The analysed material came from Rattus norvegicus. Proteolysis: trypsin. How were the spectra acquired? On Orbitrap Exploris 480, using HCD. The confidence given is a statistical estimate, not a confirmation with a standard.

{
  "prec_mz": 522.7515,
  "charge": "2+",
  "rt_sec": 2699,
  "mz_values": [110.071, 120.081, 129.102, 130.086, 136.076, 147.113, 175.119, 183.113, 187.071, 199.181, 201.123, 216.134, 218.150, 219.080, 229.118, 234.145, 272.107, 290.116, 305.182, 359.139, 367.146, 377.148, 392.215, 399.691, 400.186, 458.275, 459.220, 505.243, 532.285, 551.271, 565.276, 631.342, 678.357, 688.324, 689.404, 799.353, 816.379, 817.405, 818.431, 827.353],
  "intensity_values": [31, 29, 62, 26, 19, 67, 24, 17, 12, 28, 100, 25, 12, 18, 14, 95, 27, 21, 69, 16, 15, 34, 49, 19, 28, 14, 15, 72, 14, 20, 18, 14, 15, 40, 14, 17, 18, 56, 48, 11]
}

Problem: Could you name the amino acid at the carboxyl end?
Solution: Lysine, i.e. K.

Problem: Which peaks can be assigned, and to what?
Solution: 110.071: imm. H | 129.102: y1-H2O | 130.086: y1-NH3 | 147.113: y1 | 201.123: a2 | 218.150: y2 | 229.118: b2 | 367.146: y3 | 400.186: y7-NH3++ | 551.271: y5 | 565.276: b5 | 678.357: b6 | 688.324: y6 | 799.353: y7-NH3 | 816.379: y7 | 827.353: b7

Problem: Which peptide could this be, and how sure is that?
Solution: DIQHAIC(mmts)AK - almost certain

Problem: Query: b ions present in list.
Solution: b2, b5, b6 and b7.

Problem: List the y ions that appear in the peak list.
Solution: y1, y2, y3, y5, y6 and y7.

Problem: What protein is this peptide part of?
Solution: Estradiol 17-beta-dehydrogenase 2 (Hsd17b2, Q62730), residues 325 to 333.

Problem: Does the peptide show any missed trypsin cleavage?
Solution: None.